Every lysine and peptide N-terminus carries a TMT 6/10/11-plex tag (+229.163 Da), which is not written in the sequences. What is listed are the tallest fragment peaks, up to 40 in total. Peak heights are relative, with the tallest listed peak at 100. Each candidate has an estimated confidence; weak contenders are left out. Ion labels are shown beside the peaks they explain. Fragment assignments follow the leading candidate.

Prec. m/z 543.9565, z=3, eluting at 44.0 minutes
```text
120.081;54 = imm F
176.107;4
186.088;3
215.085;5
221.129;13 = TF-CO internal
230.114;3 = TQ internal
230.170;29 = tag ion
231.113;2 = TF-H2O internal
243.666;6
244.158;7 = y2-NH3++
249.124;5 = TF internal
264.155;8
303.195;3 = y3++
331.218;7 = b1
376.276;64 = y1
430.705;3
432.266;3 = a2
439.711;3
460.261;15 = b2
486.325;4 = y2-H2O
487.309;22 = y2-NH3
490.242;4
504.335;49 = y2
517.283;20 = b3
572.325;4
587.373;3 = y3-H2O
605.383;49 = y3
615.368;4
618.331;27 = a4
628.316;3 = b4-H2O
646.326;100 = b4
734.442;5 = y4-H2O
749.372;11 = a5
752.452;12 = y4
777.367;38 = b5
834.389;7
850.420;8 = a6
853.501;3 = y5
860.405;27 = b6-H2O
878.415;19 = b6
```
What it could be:
- TEGEMTFTQK (99%)
Formula: C65[13C]8H118N14[15N]2O23S
Calculated monoisotopic mass: 1628.8486 Da
Share of listed intensity explained: 92%
Cleavages seen: 9 of 9
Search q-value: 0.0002
Taxon: Drosophila melanogaster

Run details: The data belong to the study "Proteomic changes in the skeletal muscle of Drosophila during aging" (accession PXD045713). The sample comes from Drosophila melanogaster. Recorded for this sample: run type: fraction series; strain: w1118; material: thorax (skeletal muscle), male; mixed conditions: age 1 week and 8 weeks; fraction: 11. enzyme=trypsin. MS2 spectra: HCD, acquired on Orbitrap Fusion.